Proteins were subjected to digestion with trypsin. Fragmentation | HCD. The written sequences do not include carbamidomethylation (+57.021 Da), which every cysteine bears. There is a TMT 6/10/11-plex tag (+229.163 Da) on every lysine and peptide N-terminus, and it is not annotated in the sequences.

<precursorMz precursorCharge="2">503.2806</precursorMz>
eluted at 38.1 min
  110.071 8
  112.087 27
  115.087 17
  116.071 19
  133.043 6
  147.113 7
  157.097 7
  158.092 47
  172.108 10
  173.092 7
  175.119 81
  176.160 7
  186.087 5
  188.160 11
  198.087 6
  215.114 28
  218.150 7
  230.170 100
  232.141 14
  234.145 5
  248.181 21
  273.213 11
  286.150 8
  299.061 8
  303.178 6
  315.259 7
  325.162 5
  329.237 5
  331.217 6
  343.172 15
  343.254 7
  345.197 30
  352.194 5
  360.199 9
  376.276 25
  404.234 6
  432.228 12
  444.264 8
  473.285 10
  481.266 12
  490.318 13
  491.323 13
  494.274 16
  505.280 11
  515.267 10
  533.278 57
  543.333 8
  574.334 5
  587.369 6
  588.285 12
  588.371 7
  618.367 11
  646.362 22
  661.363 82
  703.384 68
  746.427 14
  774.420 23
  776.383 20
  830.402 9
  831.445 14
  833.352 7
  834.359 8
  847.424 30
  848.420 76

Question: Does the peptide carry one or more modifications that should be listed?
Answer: Modifications to report: none.

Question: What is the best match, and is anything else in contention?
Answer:
- DSTLGAGR | 0.99

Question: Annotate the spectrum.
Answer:
| m/z | ion |
|---|---|
| 112.087 | imm. R-NH3 |
| 158.092 | y1-NH3+ |
| 175.119 | y1+ |
| 186.087 | internal GAG |
| 215.114 | y2-NH3+ |
| 230.170 | cleaved tag |
| 232.141 | y2+ |
| 286.150 | y3-NH3+ |
| 303.178 | y3+ |
| 343.172 | y4-NH3+ |
| 345.197 | b1+ |
| 360.199 | y4+ |
| 404.234 | a2+ |
| 432.228 | b2+ |
| 473.285 | y5+ |
| 494.274 | parent-H2O++ |
| 505.280 | a3+ |
| 515.267 | b3-H2O+ |
| 533.278 | b3+ |
| 574.334 | y6+ |
| 618.367 | a4+ |
| 646.362 | b4+ |
| 661.363 | y7+ |
| 703.384 | b5+ |
| 746.427 | a6+ |
| 774.420 | b6+ |
| 831.445 | b7+ |

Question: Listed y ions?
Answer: y1, y2, y3, y4, y5, y6 and y7.

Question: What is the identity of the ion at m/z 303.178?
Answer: Ion y3+ is the peak at m/z 303.178: the last 3 residues (AGR), charge 1+.

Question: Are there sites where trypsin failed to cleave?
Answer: No missed sites.

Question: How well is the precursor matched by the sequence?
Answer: The calculated value is m/z 503.2800, and the resulting error is +1.3 ppm.